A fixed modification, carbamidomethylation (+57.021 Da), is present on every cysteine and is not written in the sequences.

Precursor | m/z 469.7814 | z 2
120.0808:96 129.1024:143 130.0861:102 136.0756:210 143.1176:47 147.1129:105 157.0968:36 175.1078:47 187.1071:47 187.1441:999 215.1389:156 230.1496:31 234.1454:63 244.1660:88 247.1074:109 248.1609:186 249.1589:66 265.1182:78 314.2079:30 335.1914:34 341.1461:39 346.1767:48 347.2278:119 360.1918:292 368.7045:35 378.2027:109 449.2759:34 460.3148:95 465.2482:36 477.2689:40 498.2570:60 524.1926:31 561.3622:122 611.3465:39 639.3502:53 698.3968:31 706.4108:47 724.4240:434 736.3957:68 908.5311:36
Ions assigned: 187.1441 [a2], 724.4240 [y6], 360.1918 [b3-H2O], 136.0756 [Imm-Y], 248.1609 [y2], 215.1389 [b2], 129.1024 [y1-H2O], 561.3622 [y5], 347.2278 [y3], 247.1074 [int. YT-H2O], 378.2027 [b3], 147.1129 [y1], 130.0861 [y1-NH3], 460.3148 [y4], 265.1182 [int. YT], 706.4108 [y6-H2O], 477.2689 [int. YTLV], 230.1496 [y2-H2O], 314.2079 [int. TLV]
Ranked matches:
1. TLYTLVTK: 0.99
PTMs: none
Molecular formula: C44H75N9O13
Calculated mass: 937.5484 Da
Precursor error: -0.2 ppm
Taxon: Homo sapiens
Observed mass: 937.548 Da
Order taken from the database: T1-L2

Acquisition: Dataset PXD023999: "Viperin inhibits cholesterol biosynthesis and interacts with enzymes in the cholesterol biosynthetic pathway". Source species: Homo sapiens. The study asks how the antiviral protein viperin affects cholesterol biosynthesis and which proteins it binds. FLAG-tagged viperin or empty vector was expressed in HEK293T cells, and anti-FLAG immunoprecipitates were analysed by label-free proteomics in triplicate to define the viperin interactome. Conditions of this sample: strain: HEK293T; material: cells; genotype: 3x-FLAG empty vector; treatment: anti-FLAG pull-down; extract: anti-FLAG immunoprecipitation. Protein cleavage by trypsin. The fragmentation method was HCD, and the measurements were made on Orbitrap Fusion.